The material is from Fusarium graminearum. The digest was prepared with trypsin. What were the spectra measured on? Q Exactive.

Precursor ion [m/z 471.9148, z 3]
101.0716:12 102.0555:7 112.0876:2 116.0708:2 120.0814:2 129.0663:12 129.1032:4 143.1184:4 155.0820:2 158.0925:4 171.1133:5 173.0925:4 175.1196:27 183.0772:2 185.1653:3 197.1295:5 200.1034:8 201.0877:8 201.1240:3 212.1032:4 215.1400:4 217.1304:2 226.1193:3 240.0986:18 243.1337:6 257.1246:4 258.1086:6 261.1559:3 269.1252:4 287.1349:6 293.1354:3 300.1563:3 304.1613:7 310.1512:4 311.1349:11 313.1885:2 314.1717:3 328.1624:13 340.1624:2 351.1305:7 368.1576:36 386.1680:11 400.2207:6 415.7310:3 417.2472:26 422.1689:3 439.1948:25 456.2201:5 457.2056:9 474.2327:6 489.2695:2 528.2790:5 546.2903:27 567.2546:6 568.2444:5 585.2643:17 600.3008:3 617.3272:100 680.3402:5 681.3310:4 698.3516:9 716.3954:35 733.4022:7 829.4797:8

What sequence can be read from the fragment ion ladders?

Taking the precursor at m/z 471.9148 with its charge of 3+, we get a neutral mass of 1412.723 Da.

Here is the y series, read from the C-terminus and starting from water plus a proton (19.018):
y1 175.1196: +156.1018 = R
y2 304.1613: +129.0417 = E
y3 417.2472: +113.0859 = L/I
y4 546.2903: +129.0431 = E
y5 617.3272: +71.0369 = A
y6 716.3954: +99.0682 = V
y7 829.4797: +113.0843 = L/I
Final y -> MH+: 584.25 = a stretch that the mass alone does not identify

b series, reading in from the N-terminus, initial value a proton (1.007):
b2 258.1086: +257.1013 = a mass that would fit A + W, or C(+57.02) + P, or E + Q
b3 386.1680: +128.0594 = Q
b4 457.2056: +71.0376 = A
b5 585.2643: +128.0587 = Q
b6 698.3516: +113.0873 = L/I

Combined: <gap 257.1013>QAQLVAELER. These steps give only the mass of each gap. L is written for L/I.

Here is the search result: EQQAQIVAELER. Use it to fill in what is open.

257.1013: EQ, 257.101 by calculation
Peptide mass: 1412.726 Da (calculated).

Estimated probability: 0.99
Marked peaks: 175.12 [y1], 304.16 [y2], 417.25 [y3], 546.29 [y4], 617.33 [y5], 716.40 [y6], 829.48 [y7], 258.11 [b2], 386.17 [b3], 457.21 [b4], 585.26 [b5], 698.35 [b6], 158.09 [y1-NH3], 287.13 [y2-NH3], 400.22 [y3-NH3], 528.28 [y4-H2O], 600.30 [y5-NH3], 240.10 [b2-H2O], 368.16 [b3-H2O], 439.19 [b4-H2O], 567.25 [b5-H2O], 680.34 [b6-H2O], 102.06 [a1], 143.12 [int VA-CO], 171.11 [int VA], 173.09 [int AE-CO], 183.08 [int AE-H2O], 200.10 [int QA], 201.09 [int AE], 215.14 [int EL-CO], 243.13 [int EL], 257.12 [int QQ], 300.16 [int VAE], 313.19 [int AQI], 314.17 [int AEL], 328.16 [int QQA], 456.22 [int QQAQ], 101.07 [Q immonium], 112.09 [R-NH3 immonium]